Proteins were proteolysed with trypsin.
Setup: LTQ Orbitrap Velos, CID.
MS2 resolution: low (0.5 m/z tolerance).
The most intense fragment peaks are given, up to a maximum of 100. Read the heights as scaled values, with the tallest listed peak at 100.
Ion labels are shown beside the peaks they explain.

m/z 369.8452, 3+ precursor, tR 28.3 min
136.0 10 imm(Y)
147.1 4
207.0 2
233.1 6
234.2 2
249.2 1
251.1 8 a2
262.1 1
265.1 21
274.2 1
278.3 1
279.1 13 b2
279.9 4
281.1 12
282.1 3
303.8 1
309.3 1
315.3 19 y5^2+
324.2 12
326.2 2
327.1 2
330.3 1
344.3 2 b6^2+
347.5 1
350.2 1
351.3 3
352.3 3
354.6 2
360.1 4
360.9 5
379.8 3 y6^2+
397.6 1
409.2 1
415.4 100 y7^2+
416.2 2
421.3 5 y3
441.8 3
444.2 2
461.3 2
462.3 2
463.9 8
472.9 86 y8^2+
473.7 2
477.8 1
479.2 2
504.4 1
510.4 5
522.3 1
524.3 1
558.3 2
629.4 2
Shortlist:
1. YDAEAHFVR (confidence 99%)
Mods: none | Chemical formula: C50H70N14O15 | Backbone bonds with an ion: 5 of 8 | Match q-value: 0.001